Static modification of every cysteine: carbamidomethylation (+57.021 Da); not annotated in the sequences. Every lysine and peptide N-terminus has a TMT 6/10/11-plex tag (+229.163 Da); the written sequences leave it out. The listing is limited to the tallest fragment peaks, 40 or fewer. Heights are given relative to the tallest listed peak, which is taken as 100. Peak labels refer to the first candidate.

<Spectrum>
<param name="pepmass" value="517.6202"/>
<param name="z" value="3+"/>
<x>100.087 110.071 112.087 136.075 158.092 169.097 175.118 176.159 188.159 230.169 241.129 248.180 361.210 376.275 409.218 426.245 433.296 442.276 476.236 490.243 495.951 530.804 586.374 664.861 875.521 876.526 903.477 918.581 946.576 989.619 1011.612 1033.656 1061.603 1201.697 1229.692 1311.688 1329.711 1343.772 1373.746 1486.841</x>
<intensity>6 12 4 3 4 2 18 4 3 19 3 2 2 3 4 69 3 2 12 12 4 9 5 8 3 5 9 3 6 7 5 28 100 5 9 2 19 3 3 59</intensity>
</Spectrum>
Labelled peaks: y1 = 175.118, y4 = 490.243, b1 = 361.210, b2 = 476.236, b4 = 946.576, b5 = 1061.603, b7 = 1229.692, y1-NH3 = 158.092, y4-CH4SO = 426.245, y7-CH4SO = 1011.612, a4 = 918.581, a7 = 1201.697, int. DLK = 586.374, R-NH3 immonium = 112.087, whole tag = 230.169
Best candidate: MDLKDPAM[Oxidation]R
Posterior probability: 0.99
Alternatives: none
Modified residues: oxidation on M8; Chemical formula: C60[13C]8H117N15[15N]2O19S2; Monoisotopic mass: 1549.8362 Da; Bond coverage: 6 of 8; Protein match: Large ribosomal subunit protein eL28 (NEMVEDRAFT_v1g236761, A7RYT2); Residues: 104-112; Observed mass: 1549.839 Da

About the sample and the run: The specimen is from Nematostella vectensis. Sample details: material: decellularized mesoglea (extracellular matrix). Proteins were cut into peptides with trypsin. Instrument of acquisition: Q Exactive.